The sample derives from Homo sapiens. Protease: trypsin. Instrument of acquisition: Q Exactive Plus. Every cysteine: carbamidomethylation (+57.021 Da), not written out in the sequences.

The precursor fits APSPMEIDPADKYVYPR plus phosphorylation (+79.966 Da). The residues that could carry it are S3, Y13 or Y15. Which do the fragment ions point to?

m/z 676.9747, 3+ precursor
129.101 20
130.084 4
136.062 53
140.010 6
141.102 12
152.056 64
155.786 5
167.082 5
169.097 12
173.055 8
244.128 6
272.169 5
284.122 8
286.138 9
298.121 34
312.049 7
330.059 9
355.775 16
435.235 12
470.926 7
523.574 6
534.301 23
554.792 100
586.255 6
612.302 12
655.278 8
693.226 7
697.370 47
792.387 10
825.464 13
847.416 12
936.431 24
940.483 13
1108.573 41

Modification site S3, peptide APS[+79.9663]PMEIDPADKYVYPR. The signal assigned to y9++ at 554.792, y5+ at 697.370 and y9+ at 1108.573 is compatible with S3 and not with Y13. Evidence: y9++ at 554.792, y5+ at 697.370 and y9+ at 1108.573. Fits S3. Does not fit Y15.

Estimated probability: 99%
Peak identities:
ion	m/z
a2+	141.102
b2+	169.097
int(DK)	244.128
y2+	272.169
int(DPA)	284.122
y3+	435.235
y4+	534.301
y9++	554.792
int(PMEID)	586.255
y10++	612.302
b6+	693.226
y5+	697.370
y6+	825.464
y14++	847.416
y7+	940.483
y9+	1108.573